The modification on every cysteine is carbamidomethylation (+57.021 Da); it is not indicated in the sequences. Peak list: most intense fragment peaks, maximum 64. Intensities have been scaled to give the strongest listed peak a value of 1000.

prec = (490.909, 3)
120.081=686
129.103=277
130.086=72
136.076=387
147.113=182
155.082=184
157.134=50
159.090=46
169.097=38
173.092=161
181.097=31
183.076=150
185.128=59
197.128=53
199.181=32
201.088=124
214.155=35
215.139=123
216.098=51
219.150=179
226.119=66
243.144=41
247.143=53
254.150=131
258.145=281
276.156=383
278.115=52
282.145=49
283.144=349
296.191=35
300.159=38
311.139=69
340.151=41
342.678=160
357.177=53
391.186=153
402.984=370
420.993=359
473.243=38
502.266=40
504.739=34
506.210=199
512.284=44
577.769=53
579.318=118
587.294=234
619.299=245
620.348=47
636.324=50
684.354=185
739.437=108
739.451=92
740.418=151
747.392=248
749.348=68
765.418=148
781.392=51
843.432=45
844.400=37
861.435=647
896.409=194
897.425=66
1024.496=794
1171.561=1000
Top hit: EAVFYNKLDDEK
Conf.: 99%
Other possibilities: -
Molecular formula: C66H99N15O23
Theoretical neutral mass: 1469.7038 Da
Cleavages seen: 10 of 11
Protein: Sulfide:quinone oxidoreductase, mitochondrial (LOC113494746, A0A7E5VLC4)
Location: 262-273
Neutral mass: 1469.705 Da
Assigned peaks: Imm-F at 120.081 | y1-18 at 129.103 | y1-17 at 130.086 | Imm-Y at 136.076 | y1 at 147.113 | a2 at 173.092 | b2-18 at 183.076 | b2 at 201.088 | int VF-28 at 219.150 | int VF at 247.143 | y2-18 at 258.145 | y2 at 276.156 | int YN at 278.115 | b3-18 at 282.145 | int FY-28 at 283.144 | b3 at 300.159 | int FY at 311.139 | y3 at 391.186 | y4 at 506.210 | y9-17^2 at 577.769 | y5 at 619.299 | y6 at 747.392 | y7-18 at 843.432 | y7-17 at 844.400 | y7 at 861.435 | y8 at 1024.496 | y9 at 1171.561

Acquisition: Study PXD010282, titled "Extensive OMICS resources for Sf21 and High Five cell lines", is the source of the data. Organisms in this study: Spodoptera frugiperda and Trichoplusia ni. Sample details: strain: High Five; material: cells; extract: tryptic peptides, high pH reversed-phase prefractionated; method: MaxQuant Andromeda peak list, HCD FTMS. Protein digestion was performed with trypsin. Fragments with a clear isotope pattern were recalculated as singly charged ions.